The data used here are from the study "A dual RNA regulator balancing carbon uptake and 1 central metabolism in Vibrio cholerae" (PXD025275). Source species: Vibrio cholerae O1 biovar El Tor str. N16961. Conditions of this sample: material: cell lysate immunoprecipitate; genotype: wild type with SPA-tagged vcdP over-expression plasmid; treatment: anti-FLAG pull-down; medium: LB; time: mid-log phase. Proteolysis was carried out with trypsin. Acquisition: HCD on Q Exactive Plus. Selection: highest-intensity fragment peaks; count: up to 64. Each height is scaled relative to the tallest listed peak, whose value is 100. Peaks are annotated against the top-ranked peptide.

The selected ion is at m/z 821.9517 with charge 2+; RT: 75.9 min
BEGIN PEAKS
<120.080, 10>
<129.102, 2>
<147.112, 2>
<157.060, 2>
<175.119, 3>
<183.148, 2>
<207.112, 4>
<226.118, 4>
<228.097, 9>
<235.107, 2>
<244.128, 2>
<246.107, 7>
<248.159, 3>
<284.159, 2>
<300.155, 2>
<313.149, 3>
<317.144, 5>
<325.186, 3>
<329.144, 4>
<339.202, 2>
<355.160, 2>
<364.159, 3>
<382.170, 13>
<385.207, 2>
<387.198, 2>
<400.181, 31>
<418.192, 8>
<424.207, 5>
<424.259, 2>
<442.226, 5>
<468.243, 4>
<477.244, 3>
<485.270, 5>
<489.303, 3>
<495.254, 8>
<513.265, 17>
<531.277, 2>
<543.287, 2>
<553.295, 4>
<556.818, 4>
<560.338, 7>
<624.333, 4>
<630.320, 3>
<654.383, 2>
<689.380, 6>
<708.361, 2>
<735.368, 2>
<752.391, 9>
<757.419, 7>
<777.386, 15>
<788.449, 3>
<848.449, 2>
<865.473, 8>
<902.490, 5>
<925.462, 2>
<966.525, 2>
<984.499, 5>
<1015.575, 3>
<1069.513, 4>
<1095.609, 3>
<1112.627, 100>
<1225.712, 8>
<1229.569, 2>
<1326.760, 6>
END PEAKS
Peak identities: 147.112 = y1 +K | 248.159 = y2 +T | 489.303 = y4 +QI | 560.338 = y5 +A | 689.380 = y6 +E | 788.449 = y7 +V | 902.490 = y8 +N | 1015.575 = y9 +L | 1112.627 = y10 +P | 556.818 = y10(2+) | 1225.712 = y11 +I | 1326.760 = y12 +T | 246.107 = b3 +SSA | 317.144 = b4 +A | 418.192 = b5 +T | 531.277 = b6 +I | 129.102 = y1-18 | 1095.609 = y10-17 | 157.060 = b2-18 | 228.097 = b3-18 | 400.181 = b5-18 | 513.265 = b6-18 | 226.118 = internal AAT-18 | 244.128 = internal AAT | 300.155 = internal VEA | 325.186 = internal PLN | 329.144 = internal EAQ | 442.226 = internal EAQI | 553.295 = internal PLNVE | 624.333 = internal PLNVEA
ID: SSAATIPLNVEAQITK
Confidence: near certain
Next best: none
Chemical formula: C71H123N19O25; Error: -3.0 ppm; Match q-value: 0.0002; Source protein: Sodium/dicarboxylate symporter (VC_1235, Q9KSM1); Position in protein: 321-336; Protein's organism: Vibrio cholerae; Precursor neutral mass: 1641.889 Da; Residues whose order the peaks leave open: S1-A3, Q13-I14